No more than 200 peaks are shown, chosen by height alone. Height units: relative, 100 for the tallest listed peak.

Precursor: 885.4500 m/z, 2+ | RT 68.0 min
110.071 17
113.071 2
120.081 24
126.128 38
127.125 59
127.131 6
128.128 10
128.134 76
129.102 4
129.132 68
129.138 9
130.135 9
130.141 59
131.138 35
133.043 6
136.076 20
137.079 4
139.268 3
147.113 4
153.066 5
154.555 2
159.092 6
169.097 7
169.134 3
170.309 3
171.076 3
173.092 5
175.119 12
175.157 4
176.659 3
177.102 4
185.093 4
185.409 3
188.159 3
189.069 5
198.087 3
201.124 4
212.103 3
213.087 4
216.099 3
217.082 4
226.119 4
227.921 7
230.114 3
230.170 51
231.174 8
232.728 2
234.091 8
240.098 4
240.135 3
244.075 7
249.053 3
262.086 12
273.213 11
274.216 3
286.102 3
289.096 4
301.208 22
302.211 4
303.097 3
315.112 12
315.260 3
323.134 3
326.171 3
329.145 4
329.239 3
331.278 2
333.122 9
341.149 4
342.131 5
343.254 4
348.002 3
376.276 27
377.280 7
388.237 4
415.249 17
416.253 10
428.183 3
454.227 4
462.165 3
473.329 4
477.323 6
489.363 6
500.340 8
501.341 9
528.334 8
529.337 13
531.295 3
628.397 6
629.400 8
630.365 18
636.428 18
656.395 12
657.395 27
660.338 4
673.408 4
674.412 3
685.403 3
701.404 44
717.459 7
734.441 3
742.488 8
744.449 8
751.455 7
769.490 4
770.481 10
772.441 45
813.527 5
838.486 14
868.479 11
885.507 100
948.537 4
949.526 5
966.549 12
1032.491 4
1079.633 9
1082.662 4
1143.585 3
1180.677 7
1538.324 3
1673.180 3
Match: C[+57.0215]TAEQTLQSDFLK[+229.1629]
Chance of being right: 99%
Modified residues: carbamidomethylation on C1 and a TMT 6/10/11-plex tag on K13; Protein: Cyclin-dependent kinase 12 (CDK12, Q9NYV4); Residues: 1009-1021; Species: Homo sapiens; Residues whose order the peaks leave open: C1-T2
Matched peaks: [(120.081, "immonium F"), (126.128, "reporter"), (127.125, "reporter"), (127.131, "reporter"), (128.128, "reporter"), (128.134, "reporter"), (129.132, "reporter"), (129.138, "reporter"), (130.135, "reporter"), (130.141, "reporter"), (131.138, "reporter"), (133.043, "a1"), (230.170, "whole tag"), (231.174, "whole tag isotope"), (234.091, "a2"), (244.075, "b2-H2O"), (262.086, "b2"), (315.112, "b3-H2O"), (329.145, "int(AEQ)"), (333.122, "b3"), (376.276, "y1"), (377.280, "y1 isotope"), (462.165, "b4"), (489.363, "y2"), (636.428, "y3"), (751.455, "y4"), (838.486, "y5"), (948.537, "y6-H2O"), (949.526, "y6-NH3"), (966.549, "y6"), (1079.633, "y7"), (1180.677, "y8")]

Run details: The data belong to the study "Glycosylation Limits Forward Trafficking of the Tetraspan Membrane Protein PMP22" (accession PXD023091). Species of origin: Homo sapiens. Experimental condition: strain: HEK293; material: cell lysate; treatment: anti-myc co-immunoprecipitation (PMP22 bait); extract: anti-myc immunoprecipitate; method: TMT 6-plex, MudPIT LC-MS/MS. The digest was prepared with trypsin. Fragmentation was carried out by HCD.